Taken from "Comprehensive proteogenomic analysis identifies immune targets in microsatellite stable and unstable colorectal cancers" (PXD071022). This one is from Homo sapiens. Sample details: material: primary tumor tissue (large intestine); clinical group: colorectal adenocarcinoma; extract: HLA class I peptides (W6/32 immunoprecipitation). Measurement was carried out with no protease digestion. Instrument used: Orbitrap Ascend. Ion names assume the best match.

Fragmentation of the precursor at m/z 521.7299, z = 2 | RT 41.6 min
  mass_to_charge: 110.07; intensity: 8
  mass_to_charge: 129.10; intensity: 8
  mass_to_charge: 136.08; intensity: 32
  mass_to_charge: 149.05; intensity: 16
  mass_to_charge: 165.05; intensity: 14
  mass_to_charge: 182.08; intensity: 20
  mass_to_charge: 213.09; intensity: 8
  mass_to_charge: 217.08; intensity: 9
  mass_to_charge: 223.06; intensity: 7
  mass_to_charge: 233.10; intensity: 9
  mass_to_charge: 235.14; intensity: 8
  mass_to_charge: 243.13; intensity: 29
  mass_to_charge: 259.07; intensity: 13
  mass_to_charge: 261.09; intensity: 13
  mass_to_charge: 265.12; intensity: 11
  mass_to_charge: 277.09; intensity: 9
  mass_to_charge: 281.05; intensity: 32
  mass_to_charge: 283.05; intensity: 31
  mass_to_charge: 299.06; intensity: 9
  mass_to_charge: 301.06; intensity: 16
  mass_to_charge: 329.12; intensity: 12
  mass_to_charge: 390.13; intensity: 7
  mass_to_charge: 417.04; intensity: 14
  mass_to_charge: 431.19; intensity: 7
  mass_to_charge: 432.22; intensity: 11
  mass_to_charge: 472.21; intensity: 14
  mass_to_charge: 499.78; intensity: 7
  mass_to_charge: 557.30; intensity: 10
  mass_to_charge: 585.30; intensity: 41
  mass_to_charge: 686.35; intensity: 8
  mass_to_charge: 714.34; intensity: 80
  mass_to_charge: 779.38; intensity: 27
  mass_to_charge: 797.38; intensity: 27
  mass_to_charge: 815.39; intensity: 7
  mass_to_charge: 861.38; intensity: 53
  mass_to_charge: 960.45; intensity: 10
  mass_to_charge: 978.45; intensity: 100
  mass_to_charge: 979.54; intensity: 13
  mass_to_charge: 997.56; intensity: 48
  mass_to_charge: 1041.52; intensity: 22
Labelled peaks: y1 182.08, y2 329.12, b4 472.21, b5 585.30, b6 714.34, b7 861.38, b7^2+ 431.19, y2-64 265.12, b7-64 797.38, a2 217.08, a5 557.30, a6 686.35, imm Y 136.08
Match: DERAIEM(ox)Y, probability 0.99
Mods: oxidation on M7
Calculated mass: 1041.4437 Da
Mass error: +1.5 ppm
Share of listed intensity explained: 40%
Bonds covered: 4 of 7
Protein: Phosducin-like protein 3 (PDCL3, Q9H2J4)
Precursor neutral mass: 1041.445 Da
Order not fixed by the main ion series: D1-A4